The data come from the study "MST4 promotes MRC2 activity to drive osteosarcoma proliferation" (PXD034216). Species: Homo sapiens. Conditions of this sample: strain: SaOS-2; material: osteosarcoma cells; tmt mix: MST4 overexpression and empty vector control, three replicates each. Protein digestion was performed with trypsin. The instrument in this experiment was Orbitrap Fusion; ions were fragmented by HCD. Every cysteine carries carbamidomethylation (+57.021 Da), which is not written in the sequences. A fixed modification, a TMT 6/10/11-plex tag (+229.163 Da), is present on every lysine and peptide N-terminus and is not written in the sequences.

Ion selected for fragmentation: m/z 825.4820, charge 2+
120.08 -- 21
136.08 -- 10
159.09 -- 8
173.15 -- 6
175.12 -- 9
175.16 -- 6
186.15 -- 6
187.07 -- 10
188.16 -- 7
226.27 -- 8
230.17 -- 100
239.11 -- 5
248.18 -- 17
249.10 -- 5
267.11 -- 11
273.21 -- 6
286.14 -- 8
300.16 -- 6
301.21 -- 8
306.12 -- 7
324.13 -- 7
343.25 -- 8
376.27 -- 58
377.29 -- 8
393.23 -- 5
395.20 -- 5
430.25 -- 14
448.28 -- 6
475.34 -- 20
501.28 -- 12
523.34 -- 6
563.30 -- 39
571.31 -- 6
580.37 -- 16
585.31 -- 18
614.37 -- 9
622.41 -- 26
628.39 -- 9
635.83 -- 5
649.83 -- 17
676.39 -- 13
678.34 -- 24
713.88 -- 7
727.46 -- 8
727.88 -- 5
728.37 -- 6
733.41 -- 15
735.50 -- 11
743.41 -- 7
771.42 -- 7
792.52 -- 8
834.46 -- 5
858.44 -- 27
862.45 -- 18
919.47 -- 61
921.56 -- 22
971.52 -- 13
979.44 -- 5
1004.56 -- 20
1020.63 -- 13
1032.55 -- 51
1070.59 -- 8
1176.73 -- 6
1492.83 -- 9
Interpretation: AEALEDLVGFK
Assignment confidence: 99%
Modified residues: only the fixed ones; Monoisotopic mass: 1648.9442 Da; Precursor mass error: +3.2 ppm; Cleavages seen: 10 of 10; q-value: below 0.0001; Precursor neutral mass: 1648.949 Da; Order not shown by the fragments: none
Fragment annotation: imm F 120.08; intact tag 230.17; a1 273.21; b1 301.21; y1 376.27; b2 430.25; b3 501.28; y2 523.34; y3 580.37; b4 614.37; b5 743.41; y5 792.52; b6 858.44; b7 971.52; b8 1070.59